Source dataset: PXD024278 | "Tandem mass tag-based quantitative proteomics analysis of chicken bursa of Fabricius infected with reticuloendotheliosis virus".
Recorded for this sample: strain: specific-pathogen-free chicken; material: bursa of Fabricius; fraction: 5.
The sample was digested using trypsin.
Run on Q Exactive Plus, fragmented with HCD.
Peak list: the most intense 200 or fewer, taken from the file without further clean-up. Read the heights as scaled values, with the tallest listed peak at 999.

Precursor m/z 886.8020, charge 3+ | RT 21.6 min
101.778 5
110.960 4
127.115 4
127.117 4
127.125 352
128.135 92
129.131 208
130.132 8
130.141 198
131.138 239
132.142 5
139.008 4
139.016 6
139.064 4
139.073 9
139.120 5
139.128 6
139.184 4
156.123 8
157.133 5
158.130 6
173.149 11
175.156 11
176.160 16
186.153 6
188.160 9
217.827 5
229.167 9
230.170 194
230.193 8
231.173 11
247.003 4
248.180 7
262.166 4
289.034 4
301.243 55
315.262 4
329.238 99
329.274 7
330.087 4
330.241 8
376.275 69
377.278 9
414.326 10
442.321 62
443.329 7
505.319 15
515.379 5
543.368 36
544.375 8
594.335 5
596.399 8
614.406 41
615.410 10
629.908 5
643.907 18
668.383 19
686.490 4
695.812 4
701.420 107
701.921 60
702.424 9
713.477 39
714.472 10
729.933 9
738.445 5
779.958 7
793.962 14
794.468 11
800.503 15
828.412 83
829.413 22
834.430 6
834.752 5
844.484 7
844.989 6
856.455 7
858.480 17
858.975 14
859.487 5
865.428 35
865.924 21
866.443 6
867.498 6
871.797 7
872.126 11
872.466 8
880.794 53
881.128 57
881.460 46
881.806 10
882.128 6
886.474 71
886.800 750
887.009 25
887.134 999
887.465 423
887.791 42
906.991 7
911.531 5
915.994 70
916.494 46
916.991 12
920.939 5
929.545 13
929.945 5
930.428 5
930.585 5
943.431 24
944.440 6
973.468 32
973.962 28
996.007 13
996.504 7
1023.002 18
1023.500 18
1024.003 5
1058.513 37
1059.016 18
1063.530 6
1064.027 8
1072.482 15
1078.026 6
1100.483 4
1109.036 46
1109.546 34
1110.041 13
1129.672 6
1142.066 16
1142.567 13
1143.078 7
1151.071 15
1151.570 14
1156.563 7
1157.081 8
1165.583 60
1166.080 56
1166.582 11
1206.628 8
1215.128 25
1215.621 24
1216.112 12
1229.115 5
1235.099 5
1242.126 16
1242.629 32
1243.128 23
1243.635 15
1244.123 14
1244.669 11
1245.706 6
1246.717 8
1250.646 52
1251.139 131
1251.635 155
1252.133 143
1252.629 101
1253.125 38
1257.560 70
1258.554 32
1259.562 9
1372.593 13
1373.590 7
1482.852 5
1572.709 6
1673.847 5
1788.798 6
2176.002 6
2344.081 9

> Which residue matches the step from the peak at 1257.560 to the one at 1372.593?
The distance between the peaks is 115.033, which fits the residue mass of aspartate (D), 115.027.

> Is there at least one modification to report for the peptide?
Yes, report a TMT 6/10/11-plex tag on the N-terminus, a TMT 6/10/11-plex tag on K8, carbamidomethylation on C14 and a TMT 6/10/11-plex tag on K17.

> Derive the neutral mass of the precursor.
From (m/z − 1.00728) × 3 we get 2657.384 Da.

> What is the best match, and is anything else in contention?
[+229.1629]-VLTAVSEK[+229.1629]DGQEDC[+57.0215]YEK[+229.1629] (99%)

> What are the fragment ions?
- 127.125: reporter ion
- 128.135: reporter ion
- 129.131: reporter ion
- 130.132: reporter ion
- 130.141: reporter ion
- 131.138: reporter ion
- 132.142: reporter ion iso1
- 230.170: whole tag
- 231.173: whole tag iso1
- 301.243: a1
- 329.238: b1
- 330.241: b1 iso1
- 376.275: y1
- 377.278: y1 iso1
- 414.326: a2
- 442.321: b2
- 443.329: b2 iso1
- 505.319: y2
- 515.379: a3
- 543.368: b3
- 544.375: b3 iso1
- 596.399: b4-H2O
- 614.406: b4
- 615.410: b4 iso1
- 643.907: b8^2
- 668.383: y3
- 701.420: b9^2
- 701.921: b9^2 iso1
- 702.424: b9^2 iso2
- 713.477: b5
- 729.933: b10^2
- 793.962: b11^2
- 794.468: b11^2 iso1
- 800.503: b6
- 828.412: y4
- 829.413: y4 iso1
- 858.480: b12^2
- 858.975: b12^2 iso1
- 865.428: y10^2
- 865.924: y10^2 iso1
- 880.794: prec-H2O^3
- 881.128: prec-H2O^3 iso1
- 881.460: prec-H2O^3 iso2
- 886.800: prec^3
- 887.134: prec^3 iso1
- 887.465: prec^3 iso2
- 906.991: b13-H2O^2
- 911.531: b7-H2O
- 915.994: b13^2
- 916.494: b13^2 iso1
- 916.991: b13^2 iso2
- 920.939: y11-H2O^2
- 929.545: b7
- 929.945: y11^2
- 943.431: y5
- 944.440: y5 iso1
- 973.468: y12^2
- 973.962: y12^2 iso1
- 996.007: b14^2
- 996.504: b14^2 iso1
- 1023.002: y13^2
- 1023.500: y13^2 iso1
- 1024.003: y13^2 iso2
- 1058.513: y14^2
- 1059.016: y14^2 iso1
- 1072.482: y6
- 1109.036: y15^2
- 1109.546: y15^2 iso1
- 1110.041: y15^2 iso2
- 1142.066: b16^2
- 1142.567: b16^2 iso1
- 1143.078: b16^2 iso2
- 1156.563: y16-H2O^2
- 1157.081: y16-NH3^2
- 1165.583: y16^2
- 1166.080: y16^2 iso1
- 1166.582: y16^2 iso2
- 1257.560: y8
- 1258.554: y8 iso1
- 1259.562: y8 iso2
- 1372.593: y9
- 1373.590: y9 iso1

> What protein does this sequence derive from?
Bleomycin hydrolase (BLMH, P87362), residues 375 to 391.

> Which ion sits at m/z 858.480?
m/z 858.480, ion b12^2, the first 12 residues (VLTAVSEKDGQE), charge 2+.

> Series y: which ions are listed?
y1, y2, y3, y4, y5, y6, y8, y9, y10, y11, y12, y13, y14, y15 and y16.

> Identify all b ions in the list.
b1, b2, b3, b4, b5, b6, b7, b8, b9, b10, b11, b12, b13, b14 and b16.